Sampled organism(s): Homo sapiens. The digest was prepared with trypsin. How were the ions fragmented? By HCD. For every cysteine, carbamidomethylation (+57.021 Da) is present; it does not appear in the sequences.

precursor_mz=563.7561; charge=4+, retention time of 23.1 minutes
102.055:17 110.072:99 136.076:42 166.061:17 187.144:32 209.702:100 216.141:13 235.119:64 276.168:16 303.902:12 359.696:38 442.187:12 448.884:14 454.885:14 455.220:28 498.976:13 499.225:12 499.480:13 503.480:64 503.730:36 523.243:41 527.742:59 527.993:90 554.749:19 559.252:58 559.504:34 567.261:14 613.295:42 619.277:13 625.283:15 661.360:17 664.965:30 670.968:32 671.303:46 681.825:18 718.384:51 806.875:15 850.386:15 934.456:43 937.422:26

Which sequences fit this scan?
* GSPHSSSSYHYQSEGTERQK, probability 0.99

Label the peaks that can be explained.
imm(E) 102.055
imm(H) 110.072
imm(Y) 136.076
y3++ 216.141
internal PH 235.119
y6++ 359.696
y11+++ 454.885
y17++++ 503.480
y17++++ 13C 503.730
y18++++ 527.742
y18++++ 13C 527.993
parent-H2O++++ 559.252
parent-NH3++++ 559.504
y14+++ 567.261
y10++ 613.295
y16+++ 625.283
y5 661.360
y17+++ 670.968
y17+++ 13C 671.303
y11++ 681.825
y6 718.384
y13++ 806.875
y14++ 850.386
y8 934.456
y16++ 937.422